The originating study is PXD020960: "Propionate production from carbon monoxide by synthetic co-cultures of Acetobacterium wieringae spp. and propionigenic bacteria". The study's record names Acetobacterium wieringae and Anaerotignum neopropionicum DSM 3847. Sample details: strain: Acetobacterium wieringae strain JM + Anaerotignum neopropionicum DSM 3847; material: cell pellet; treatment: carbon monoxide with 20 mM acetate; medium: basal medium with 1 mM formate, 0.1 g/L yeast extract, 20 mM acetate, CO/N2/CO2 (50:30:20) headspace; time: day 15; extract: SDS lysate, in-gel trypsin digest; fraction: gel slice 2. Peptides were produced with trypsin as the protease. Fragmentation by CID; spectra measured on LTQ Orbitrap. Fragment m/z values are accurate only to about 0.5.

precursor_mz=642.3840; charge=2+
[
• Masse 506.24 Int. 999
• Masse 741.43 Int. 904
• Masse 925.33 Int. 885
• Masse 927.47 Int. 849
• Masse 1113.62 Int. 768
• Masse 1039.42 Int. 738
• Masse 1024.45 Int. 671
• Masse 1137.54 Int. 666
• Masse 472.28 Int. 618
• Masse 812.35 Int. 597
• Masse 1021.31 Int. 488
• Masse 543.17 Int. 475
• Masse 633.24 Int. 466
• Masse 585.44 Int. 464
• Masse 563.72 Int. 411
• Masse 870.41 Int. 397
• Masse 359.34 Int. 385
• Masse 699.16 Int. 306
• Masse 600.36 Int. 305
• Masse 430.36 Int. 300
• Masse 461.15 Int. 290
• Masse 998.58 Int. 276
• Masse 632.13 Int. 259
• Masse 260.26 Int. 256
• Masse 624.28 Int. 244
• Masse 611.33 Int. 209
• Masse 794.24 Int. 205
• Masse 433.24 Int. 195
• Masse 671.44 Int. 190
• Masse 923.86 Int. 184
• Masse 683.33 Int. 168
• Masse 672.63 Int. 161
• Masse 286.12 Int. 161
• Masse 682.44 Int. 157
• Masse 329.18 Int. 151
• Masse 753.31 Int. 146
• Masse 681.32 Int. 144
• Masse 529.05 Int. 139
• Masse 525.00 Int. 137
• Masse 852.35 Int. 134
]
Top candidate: AVDAGEGVLLVIK
ID confidence: 99%
Formula: C58H102N14O18
Theoretical neutral mass: 1282.7497 Da
Share of listed intensity explained: 66%
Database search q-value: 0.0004
Order not fixed by the main ion series: A1-V2
Labelled peaks: 260.26 is y2+, 286.12 is b3+, 329.18 is a4+, 359.34 is y3+, 472.28 is y4+, 525.00 is b6-H2O+, 543.17 is b6+, 585.44 is y5+, 600.36 is b7+, 633.24 is p-H2O++, 681.32 is b8-H2O+, 699.16 is b8+, 741.43 is y7+, 794.24 is b9-H2O+, 812.35 is b9+, 852.35 is y8-H2O+, 870.41 is y8+, 925.33 is b10+, 927.47 is y9+, 998.58 is y10+, 1024.45 is b11+, 1113.62 is y11+, 1137.54 is b12+